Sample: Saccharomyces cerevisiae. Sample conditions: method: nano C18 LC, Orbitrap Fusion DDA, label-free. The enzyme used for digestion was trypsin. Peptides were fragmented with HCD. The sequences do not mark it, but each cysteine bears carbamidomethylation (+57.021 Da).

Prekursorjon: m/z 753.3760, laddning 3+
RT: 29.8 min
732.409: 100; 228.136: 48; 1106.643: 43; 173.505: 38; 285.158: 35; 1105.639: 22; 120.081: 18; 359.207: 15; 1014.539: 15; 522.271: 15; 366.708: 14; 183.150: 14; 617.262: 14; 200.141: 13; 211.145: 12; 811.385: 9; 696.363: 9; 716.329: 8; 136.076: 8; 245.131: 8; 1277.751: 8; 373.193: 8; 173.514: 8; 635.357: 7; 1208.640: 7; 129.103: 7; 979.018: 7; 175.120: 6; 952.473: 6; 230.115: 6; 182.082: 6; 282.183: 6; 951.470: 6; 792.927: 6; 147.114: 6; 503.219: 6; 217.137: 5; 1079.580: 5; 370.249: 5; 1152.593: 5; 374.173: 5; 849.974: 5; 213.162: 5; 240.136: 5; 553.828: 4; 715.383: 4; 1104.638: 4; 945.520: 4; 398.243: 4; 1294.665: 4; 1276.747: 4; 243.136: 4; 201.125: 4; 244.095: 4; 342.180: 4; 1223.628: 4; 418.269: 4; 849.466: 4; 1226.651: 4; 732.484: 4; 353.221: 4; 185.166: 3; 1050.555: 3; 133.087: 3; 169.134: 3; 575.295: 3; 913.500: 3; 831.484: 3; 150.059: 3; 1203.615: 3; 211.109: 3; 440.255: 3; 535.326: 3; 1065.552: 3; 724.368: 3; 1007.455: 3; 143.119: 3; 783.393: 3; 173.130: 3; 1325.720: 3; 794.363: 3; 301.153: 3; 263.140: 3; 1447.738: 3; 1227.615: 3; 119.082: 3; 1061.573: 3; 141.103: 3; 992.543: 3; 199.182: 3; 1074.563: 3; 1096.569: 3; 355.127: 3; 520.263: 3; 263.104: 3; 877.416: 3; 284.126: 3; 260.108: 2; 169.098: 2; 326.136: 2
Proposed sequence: LMQFSGFPFEENVPLYPSR - firm
Modifications: none
Error: +8.1 ppm
Intensity explained: 36%
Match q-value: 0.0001
Protein match: Thiol-specific monooxygenase (FMO1, P38866)
Species: Saccharomyces cerevisiae
Order taken from the database: L1-M2, S5-F7, P8-F9, P17-S18
Assignments: 732.409 [y6] | 120.081 [imm F] | 359.207 [y3] | 522.271 [y4] | 366.708 [y6^2] | 617.262 [internal PFEEN] | 811.385 [b7] | 716.329 [internal PFEENV] | 136.076 [imm Y] | 245.131 [b2] | 373.193 [b3] | 635.357 [y5] | 175.120 [y1] | 503.219 [internal PFEE] | 217.137 [a2] | 374.173 [internal PFE] | 715.383 [y6-NH3] | 945.520 [y8] | 342.180 [y3-NH3] | 831.484 [y7] | 1203.615 [y10] | 724.368 [y12^2] | 783.393 [a7] | 794.363 [b7-NH3] | 1447.738 [y12] | 1074.563 [y9] | 520.263 [b4]